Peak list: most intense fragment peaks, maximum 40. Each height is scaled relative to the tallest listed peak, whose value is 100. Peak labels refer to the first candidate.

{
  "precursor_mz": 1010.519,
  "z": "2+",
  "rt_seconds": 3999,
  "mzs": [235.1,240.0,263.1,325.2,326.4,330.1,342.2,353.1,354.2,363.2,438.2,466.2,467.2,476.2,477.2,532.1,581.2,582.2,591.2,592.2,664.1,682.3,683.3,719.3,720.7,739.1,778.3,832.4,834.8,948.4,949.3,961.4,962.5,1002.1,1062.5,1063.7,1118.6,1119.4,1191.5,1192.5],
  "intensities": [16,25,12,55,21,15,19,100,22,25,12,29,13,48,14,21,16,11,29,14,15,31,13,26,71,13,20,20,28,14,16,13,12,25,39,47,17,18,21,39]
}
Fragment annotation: y3 +STR = 363.2; y4 +I = 476.2; y5 +D = 591.2; y6 +K = 719.3; y7 +I = 832.4; y8 +E = 961.4; y9 +T = 1062.5; y10 +E = 1191.5; y12^2 +TF = 720.7; y13^2 +D = 778.3; b2 +(-17.03)-QQ = 240.0; b3 +I = 353.1; b4 +L = 466.2; b5 +D = 581.2; b6 +T = 682.3; a3 = 325.2; a4 = 438.2; b3 isotope = 354.2; y4 isotope = 477.2; y5 isotope = 592.2; b6 isotope = 683.3
Sequences that fit:
1. (-17.03)-QQILDTFETEIKDISTR: confident, 99%
Theoretical neutral mass: 2019.0161 Da | Share of listed intensity explained: 63% | Bond coverage: 13 of 16 | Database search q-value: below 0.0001 | Species: Bacillus subtilis | Residues the ladder does not order: Q1-Q2, S15-R17

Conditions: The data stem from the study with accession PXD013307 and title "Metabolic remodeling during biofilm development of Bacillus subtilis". Species: Bacillus subtilis subsp. subtilis NCIB 3610 = ATCC 6051 = DSM 10. Digestion: trypsin. Fragmentation type: HCD. Expect fragment mass errors of up to 0.5 m/z.